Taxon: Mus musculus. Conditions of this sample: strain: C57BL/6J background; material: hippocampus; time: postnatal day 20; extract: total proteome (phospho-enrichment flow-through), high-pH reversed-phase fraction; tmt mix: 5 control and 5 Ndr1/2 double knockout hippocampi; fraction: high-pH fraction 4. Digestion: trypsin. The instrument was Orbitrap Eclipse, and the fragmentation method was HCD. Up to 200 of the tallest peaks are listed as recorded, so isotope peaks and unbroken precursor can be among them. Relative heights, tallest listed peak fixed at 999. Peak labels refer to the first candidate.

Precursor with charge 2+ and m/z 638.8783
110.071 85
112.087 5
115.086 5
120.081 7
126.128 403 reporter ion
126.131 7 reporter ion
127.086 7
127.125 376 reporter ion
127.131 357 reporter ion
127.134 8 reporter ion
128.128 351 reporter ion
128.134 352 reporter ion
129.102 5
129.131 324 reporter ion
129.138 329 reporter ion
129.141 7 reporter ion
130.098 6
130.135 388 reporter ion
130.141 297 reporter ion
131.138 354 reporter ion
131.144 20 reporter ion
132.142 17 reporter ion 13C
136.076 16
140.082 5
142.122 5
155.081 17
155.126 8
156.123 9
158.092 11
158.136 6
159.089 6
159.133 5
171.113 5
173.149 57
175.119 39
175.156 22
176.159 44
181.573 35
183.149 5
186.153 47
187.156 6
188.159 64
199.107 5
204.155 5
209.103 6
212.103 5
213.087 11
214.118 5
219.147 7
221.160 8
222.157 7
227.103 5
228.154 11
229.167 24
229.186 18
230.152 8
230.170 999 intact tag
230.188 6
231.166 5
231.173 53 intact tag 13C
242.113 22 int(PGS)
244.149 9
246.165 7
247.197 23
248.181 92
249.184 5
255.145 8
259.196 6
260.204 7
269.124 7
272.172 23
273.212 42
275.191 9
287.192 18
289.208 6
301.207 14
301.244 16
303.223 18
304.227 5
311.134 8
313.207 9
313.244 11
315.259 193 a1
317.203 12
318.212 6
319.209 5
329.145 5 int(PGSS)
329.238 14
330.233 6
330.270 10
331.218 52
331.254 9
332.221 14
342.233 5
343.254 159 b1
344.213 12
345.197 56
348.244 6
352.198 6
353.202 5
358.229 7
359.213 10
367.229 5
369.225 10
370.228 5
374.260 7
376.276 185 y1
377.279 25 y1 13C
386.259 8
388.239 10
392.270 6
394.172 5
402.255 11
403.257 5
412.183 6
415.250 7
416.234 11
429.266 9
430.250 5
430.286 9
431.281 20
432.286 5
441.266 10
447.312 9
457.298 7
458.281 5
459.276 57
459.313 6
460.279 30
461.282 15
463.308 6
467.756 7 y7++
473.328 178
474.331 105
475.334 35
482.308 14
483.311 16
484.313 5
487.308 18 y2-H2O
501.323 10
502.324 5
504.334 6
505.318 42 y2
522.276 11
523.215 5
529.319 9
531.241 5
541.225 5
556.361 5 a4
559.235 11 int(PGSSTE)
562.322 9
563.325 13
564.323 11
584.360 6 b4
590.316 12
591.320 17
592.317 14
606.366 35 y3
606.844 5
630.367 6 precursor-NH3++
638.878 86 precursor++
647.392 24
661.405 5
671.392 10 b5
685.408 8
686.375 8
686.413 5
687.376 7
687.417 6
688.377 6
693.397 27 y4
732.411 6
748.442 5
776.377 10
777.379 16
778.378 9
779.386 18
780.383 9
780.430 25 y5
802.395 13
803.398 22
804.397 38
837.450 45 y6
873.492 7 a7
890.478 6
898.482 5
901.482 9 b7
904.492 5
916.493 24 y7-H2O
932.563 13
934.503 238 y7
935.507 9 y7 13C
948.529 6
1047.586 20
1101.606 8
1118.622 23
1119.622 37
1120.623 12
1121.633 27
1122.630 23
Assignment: [TMT6plex]-LPGSSTEK[TMT6plex]
Match confidence: 99%
PTMs: a TMT 6/10/11-plex tag on the N-terminus and a TMT 6/10/11-plex tag on K8 | Molecular formula: C50[13C]8H99N11[15N]2O18 | Bond coverage: 7 of 7 | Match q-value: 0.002 | Organism: Mus musculus | Precursor neutral mass: 1275.742 Da